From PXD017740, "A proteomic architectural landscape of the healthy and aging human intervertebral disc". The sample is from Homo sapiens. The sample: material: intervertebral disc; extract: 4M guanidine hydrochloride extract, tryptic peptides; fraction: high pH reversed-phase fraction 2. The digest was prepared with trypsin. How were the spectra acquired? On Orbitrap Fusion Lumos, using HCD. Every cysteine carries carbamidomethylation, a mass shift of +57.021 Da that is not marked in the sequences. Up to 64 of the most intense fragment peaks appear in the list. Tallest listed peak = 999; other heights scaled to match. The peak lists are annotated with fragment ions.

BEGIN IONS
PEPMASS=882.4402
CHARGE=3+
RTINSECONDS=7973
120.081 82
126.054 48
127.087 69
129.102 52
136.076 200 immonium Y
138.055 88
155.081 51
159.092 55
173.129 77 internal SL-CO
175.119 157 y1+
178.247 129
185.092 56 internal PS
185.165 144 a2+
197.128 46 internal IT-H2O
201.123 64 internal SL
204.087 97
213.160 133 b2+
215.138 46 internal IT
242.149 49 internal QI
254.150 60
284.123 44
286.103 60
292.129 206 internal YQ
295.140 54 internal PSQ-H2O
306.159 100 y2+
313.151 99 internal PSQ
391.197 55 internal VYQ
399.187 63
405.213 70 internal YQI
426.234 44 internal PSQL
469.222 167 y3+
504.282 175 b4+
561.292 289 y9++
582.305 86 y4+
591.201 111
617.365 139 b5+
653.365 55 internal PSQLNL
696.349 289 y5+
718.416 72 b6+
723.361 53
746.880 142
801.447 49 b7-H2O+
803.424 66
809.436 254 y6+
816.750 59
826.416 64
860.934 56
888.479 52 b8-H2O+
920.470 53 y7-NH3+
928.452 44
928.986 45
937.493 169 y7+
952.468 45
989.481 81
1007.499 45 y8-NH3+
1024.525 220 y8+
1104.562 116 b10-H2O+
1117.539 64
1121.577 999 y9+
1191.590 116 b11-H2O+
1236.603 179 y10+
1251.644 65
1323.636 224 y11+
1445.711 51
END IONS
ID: LVYQITTSSESLSDPSQLNLYMR
How sure: 0.99
Other candidates: none close
Calculated mass: 2644.3054 Da | Intensity explained: 74% | Backbone bonds with an ion: 15 of 22 | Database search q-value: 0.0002 | Protein match: MAM domain-containing protein 2 (MAMDC2, Q7Z304) | Protein positions: 83-105